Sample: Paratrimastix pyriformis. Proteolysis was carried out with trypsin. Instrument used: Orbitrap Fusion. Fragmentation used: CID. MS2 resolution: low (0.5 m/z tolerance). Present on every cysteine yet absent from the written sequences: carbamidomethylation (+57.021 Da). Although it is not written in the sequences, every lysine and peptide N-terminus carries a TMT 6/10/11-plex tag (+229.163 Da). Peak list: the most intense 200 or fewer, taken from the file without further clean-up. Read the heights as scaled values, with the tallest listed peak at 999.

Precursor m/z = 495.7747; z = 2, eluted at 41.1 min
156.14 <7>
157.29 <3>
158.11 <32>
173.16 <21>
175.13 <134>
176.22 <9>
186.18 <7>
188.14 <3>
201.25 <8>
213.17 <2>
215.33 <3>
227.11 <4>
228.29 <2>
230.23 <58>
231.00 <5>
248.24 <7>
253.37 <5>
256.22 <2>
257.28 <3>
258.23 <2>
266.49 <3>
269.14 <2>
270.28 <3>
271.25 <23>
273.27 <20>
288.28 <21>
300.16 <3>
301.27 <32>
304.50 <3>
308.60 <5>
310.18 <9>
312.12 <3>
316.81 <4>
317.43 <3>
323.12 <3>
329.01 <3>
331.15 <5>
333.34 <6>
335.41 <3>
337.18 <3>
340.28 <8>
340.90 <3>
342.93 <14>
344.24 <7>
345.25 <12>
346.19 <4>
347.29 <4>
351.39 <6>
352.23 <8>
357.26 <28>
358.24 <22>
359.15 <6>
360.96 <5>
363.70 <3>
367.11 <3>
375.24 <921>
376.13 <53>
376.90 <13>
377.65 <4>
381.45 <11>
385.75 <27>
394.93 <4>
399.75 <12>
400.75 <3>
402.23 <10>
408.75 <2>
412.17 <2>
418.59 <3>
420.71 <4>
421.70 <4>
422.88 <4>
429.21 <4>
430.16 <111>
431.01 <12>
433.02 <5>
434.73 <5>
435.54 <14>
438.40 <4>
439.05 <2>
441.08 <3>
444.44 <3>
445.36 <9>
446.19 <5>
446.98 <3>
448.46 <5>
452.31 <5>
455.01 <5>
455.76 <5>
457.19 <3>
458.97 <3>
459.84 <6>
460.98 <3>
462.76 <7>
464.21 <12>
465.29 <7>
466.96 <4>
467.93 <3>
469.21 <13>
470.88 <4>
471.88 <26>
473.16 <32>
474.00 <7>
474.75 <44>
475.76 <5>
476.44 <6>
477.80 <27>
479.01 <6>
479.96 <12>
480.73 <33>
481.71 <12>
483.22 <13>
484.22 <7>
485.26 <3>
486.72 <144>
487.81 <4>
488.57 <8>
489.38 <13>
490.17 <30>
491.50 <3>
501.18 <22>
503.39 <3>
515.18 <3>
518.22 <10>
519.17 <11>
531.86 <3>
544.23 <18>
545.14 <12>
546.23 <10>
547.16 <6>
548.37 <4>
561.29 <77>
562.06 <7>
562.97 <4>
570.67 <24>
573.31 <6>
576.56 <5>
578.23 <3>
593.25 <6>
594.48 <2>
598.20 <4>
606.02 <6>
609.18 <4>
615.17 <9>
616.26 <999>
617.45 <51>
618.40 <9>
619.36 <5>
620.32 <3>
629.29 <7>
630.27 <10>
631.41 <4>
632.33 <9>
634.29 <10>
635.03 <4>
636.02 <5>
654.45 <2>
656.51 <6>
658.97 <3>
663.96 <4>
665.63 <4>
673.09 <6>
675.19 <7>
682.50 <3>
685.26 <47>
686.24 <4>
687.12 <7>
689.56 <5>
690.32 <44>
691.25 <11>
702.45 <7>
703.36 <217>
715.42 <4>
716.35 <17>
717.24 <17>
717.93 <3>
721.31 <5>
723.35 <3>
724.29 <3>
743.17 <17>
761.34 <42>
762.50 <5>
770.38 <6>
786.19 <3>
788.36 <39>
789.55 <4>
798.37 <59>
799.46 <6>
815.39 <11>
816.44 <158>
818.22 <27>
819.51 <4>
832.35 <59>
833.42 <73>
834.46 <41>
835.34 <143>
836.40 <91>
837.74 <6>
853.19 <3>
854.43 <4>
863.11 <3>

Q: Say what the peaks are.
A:
m/z 175.13: y1 +R
m/z 288.28: y2 +I
m/z 375.24: y3 +S
m/z 490.17: y4 +D
m/z 561.29: y5 +A
m/z 690.32: y6 +E
m/z 301.27: b1 +A
m/z 430.16: b2 +E
m/z 501.18: b3 +A
m/z 616.26: b4 +D
m/z 703.36: b5 +S
m/z 816.44: b6 +I
m/z 158.11: y1-NH3
m/z 271.25: y2-NH3
m/z 357.26: y3-H2O
m/z 685.26: b5-H2O
m/z 798.37: b6-H2O
m/z 273.27: a1
m/z 486.72: p-H2O^2+
m/z 376.13: y3 isotope
m/z 431.01: b2 isotope
m/z 617.45: b4 isotope
m/z 686.24: b5-H2O isotope
m/z 691.25: y6 isotope
m/z 799.46: b6-H2O isotope

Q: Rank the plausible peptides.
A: AEADSIR [confident, 99%]

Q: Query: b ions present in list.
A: b1, b2, b3, b4, b5 and b6.